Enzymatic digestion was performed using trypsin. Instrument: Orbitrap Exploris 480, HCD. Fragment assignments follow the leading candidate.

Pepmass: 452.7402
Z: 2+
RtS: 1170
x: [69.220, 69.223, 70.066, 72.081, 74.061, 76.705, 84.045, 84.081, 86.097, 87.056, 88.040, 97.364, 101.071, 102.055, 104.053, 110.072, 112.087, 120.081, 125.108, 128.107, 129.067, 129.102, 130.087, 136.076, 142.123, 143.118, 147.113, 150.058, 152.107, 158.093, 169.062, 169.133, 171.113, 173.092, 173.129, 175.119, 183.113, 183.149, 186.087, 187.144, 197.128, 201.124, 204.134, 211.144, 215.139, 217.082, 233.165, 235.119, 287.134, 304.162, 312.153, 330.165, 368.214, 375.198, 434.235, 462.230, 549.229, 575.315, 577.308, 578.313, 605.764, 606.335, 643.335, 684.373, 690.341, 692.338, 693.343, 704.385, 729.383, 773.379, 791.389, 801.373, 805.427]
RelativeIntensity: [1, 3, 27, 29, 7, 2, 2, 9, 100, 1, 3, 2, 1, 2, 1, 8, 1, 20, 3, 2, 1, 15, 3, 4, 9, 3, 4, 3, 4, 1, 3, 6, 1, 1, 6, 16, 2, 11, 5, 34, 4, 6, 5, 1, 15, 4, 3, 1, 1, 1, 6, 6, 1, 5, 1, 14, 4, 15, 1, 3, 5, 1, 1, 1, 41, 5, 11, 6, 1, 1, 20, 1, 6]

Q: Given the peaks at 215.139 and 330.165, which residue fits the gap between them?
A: Delta = 115.026; match: aspartate (D) (residue mass 115.027).

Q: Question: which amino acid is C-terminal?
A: Arginine (R)

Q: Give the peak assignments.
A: y1 (175.12), y2 (304.16), y3 (375.20), y4 (462.23), y5 (575.32), y6 (690.34), y7 (791.39), b2 (215.14), b3 (330.17), y1-NH3 (158.09), y2-NH3 (287.13), y7-H2O (773.38), b2-H2O (197.13), b3-H2O (312.15), a2 (187.14), internal LS-CO (173.13), internal LS-H2O (183.11), internal LS (201.12), internal TD (217.08), imm T (74.06), imm E-H2O (84.05), imm L/I (86.10), imm D (88.04), imm E (102.06), imm R-NH3 (112.09)

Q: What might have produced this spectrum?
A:
1. LTDLSAER (firm)

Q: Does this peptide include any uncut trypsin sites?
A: Zero missed sites.

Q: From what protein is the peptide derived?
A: Peptidase M23B (Pden_4473, A1BAJ3), residues 146 to 153.

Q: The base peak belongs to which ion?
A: You are looking at imm L/I at m/z 86.097, which corresponds to the immonium ion of leucine or isoleucine.

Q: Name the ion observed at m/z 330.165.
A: m/z 330.165 is assigned as b3, that is, the first 3 residues (LTD), charge 1+.